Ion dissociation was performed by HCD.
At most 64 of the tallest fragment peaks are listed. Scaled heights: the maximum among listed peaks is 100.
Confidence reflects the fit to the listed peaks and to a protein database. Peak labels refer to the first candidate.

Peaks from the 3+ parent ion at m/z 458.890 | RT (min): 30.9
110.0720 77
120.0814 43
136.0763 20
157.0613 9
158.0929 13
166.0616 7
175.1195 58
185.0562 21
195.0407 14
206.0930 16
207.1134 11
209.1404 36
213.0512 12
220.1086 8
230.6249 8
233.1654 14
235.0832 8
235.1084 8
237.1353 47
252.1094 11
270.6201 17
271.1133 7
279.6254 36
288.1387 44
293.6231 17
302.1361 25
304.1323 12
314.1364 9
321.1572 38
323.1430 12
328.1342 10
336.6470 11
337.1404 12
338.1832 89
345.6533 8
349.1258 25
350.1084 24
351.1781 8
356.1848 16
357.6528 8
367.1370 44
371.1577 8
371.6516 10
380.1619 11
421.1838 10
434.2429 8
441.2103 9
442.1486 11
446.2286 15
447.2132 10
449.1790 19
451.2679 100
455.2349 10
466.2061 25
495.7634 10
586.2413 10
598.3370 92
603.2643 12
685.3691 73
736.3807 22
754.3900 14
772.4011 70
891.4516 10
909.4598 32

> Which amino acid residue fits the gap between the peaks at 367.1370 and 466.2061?
With a residue mass of 99.0684, valine (V) matches the gap of 99.0691.

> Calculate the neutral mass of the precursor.
Computed: 1373.648 Da. Method: (m/z − 1.00728) × 3.

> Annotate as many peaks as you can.
y1 +R 175.1195
y2 +Y 338.1832
y3 +I 451.2679
y4 +F 598.3370
y5 +S 685.3691
y6 +S 772.4011
y7 +H 909.4598
y7++ 455.2349
b3 +DNH 367.1370
b4 +V 466.2061
b5 +H 603.2643
b5++ 302.1361
b6++ +S 345.6533
y1-NH3 158.0929
y2-NH3 321.1572
y3-NH3 434.2429
y6-H2O 754.3900
y7-H2O 891.4516
y7-H2O++ 446.2286
y8-H2O++ 495.7634
b2-NH3 213.0512
b3-H2O 349.1258
b3-NH3 350.1084
b4-NH3 449.1790
b5-NH3 586.2413
b5-NH3++ 293.6231
b6-H2O++ 336.6470
b6-NH3++ 337.1404
b7-H2O++ 380.1619
internal-SF-CO 207.1134
internal-HV-CO 209.1404
internal-SF 235.1084
internal-HV 237.1353
internal-NH 252.1094
internal-NHV 351.1781
immonium H 110.0720
immonium F 120.0814
immonium Y 136.0763

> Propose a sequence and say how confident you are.
  DNHVHSSFIYR (confidence 99%)

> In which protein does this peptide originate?
Bone morphogenetic protein 5 (BMP5, P22003), residues 31 to 41.

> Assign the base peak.
Ion: y3. m/z: 451.2679. Corresponds to the last 3 residues (IYR), charge 1+.

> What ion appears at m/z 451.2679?
m/z 451.2679 represents y3, namely the last 3 residues (IYR), charge 1+.

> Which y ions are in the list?
y1, y2, y3, y4, y5, y6 and y7.